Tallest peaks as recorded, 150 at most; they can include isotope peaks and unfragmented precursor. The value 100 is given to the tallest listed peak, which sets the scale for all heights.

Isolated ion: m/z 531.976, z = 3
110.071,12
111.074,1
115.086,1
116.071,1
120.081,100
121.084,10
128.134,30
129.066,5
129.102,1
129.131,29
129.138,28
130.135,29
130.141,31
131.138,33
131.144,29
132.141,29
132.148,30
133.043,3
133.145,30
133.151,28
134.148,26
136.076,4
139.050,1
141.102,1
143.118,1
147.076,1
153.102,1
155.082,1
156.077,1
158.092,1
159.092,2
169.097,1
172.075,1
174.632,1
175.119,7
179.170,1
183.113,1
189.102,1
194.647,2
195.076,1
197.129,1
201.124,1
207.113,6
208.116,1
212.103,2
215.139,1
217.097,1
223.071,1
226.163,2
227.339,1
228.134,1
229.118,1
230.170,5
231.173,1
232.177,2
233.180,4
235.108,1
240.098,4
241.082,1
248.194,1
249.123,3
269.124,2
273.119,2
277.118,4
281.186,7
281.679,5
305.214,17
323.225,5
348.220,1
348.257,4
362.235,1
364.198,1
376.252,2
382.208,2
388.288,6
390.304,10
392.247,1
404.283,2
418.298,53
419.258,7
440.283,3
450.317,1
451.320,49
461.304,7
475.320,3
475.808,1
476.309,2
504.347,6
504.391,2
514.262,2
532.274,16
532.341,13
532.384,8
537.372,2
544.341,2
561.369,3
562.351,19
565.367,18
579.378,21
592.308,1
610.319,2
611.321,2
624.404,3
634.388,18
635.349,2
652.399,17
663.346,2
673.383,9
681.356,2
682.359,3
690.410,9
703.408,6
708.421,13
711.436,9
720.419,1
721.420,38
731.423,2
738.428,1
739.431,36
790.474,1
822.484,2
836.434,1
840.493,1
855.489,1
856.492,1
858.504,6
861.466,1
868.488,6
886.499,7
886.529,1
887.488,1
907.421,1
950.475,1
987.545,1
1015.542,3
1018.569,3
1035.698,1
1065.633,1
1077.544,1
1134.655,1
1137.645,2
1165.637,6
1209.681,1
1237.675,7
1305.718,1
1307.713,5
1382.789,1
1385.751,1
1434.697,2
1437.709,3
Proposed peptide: [+304.2071]-LFSSFEQK[+304.2071] - 99%
Elemental formula: C62[13C]14H118N12[15N]4O20; Calculated monoisotopic mass: 1592.9059 Da; Bond coverage: 7 of 7; Neutral mass: 1592.906 Da; Stretches of unproven order: none
Interpreted peaks: y1 451.320, y1++ 226.163, y2 579.378, y3 708.421, y4 855.489, b1 418.298, b2 565.367, b3 652.399, b4 739.431, b5 886.499, b6 1015.542, y2-H2O 561.369, y2-NH3 562.351, y2-NH3++ 281.679, y3-H2O 690.410, b3-H2O 634.388, b4-H2O 721.420, b5-H2O 868.488, a1 390.304, a2 537.372, a3 624.404, a4 711.436, a5 858.504, a6 987.545, int FS-CO 207.113, int FS-H2O 217.097, int FS 235.108, int FE-CO 249.123, int FE 277.118, imm(F) 120.081, tag ion 305.214, reporter 128.134, reporter 129.131, reporter 129.138, reporter 130.135, reporter 130.141, reporter 131.138, reporter 131.144, reporter 132.141, reporter 132.148, reporter 133.145, reporter 133.151, reporter 134.148, imm(F) isotope 121.084, int FS-CO isotope 208.116, y4 isotope 856.492

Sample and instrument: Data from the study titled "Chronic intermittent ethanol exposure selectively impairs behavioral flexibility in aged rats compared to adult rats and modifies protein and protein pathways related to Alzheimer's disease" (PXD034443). Sample organism: Rattus norvegicus. Sample details: material: hippocampus; time: aged (70 weeks old at start); tmt mix: ethanol gavage and water gavage rats; fraction: 5. Enzyme used for proteolysis: trypsin. Acquisition instrument: Q Exactive HF.